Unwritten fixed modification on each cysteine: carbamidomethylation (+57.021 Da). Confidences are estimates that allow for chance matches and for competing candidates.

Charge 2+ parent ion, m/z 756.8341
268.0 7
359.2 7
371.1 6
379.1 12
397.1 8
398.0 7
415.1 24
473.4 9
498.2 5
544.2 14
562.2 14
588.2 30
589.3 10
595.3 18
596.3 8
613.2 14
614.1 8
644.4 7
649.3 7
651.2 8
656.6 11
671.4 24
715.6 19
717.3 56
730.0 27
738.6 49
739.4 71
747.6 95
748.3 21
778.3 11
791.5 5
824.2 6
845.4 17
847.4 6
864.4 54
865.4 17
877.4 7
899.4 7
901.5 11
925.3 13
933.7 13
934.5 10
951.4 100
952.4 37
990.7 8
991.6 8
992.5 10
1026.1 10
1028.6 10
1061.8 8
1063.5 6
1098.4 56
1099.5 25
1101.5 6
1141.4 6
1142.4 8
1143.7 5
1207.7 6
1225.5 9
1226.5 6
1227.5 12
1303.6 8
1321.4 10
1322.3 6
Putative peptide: [Acetyl]-ENEFSFEDNAIR
Reliability: 60%
Next best: none in contention
Annotated peaks: 268.0 -> b2-H2O, 359.2 -> y3, 397.1 -> b3-H2O, 415.1 -> b3, 473.4 -> y4, 544.2 -> b4-H2O, 562.2 -> b4, 588.2 -> y5, 589.3 -> y5 isotope, 649.3 -> b5, 671.4 -> y11++, 717.3 -> y6, 747.6 -> prec-H2O++, 778.3 -> b6-H2O, 847.4 -> y7-NH3, 864.4 -> y7, 865.4 -> y7 isotope, 925.3 -> b7, 951.4 -> y8, 952.4 -> y8 isotope, 1098.4 -> y9, 1099.5 -> y9 isotope, 1225.5 -> b10, 1226.5 -> b10 isotope, 1227.5 -> y10, 1321.4 -> b11-NH3, 1322.3 -> b11-NH3 isotope

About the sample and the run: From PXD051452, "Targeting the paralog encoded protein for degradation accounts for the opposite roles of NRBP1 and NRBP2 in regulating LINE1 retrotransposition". Taxon: Homo sapiens. Recorded for this sample: strain: MCF-7; material: cells; extract: immunoprecipitate, in-gel trypsin digest. Proteolysis: trypsin. MS2 resolution: low (0.5 m/z tolerance).